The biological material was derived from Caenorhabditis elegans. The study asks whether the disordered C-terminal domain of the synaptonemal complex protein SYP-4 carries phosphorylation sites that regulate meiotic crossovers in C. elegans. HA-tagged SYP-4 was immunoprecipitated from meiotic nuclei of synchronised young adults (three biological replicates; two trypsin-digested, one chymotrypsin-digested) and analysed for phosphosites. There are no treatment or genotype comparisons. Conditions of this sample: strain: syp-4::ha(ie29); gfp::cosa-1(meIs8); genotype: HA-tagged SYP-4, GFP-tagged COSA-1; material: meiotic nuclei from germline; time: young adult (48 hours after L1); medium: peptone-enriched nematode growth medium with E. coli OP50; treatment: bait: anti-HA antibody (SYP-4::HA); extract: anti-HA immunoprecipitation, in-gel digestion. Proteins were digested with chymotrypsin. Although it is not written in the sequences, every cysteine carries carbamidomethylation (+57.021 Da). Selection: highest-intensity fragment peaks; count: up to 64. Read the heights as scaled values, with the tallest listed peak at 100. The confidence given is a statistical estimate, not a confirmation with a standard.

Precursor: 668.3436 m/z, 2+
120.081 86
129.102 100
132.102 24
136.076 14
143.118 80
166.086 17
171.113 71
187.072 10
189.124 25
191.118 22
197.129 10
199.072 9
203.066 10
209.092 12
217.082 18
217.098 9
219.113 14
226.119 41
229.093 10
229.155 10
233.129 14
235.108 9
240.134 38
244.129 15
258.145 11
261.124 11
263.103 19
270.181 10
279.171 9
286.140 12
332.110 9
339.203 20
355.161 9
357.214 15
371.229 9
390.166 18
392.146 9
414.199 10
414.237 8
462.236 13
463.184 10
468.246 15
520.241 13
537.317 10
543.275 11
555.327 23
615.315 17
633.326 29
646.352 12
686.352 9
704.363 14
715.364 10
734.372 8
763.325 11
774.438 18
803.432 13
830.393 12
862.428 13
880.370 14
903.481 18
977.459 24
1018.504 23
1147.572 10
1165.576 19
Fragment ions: F immonium = 120.081, y1 = 132.102, a2 = 143.118, b2 = 171.113, y2 = 189.124, y3-18 = 286.140, int EKL = 371.229, int FDE = 392.146, y4-18 = 414.199, int AFDE = 463.184, int FDEK = 520.241, y7 = 774.438, b7 = 803.432, y8 = 903.481, y9 = 1018.504, b10 = 1147.572, y10 = 1165.576
First choice: VAFDEKLTQDGL (secure)
Modifications: none; Monoisotopic mass: 1334.6718 Da; Share of listed intensity explained: 37%; Bond coverage: 7 of 11; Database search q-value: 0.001; Source protein: Protein disulfide-isomerase 2 (pdi-2, Q17770); Precursor neutral mass: 1334.673 Da; Termini: one end was not made by the enzyme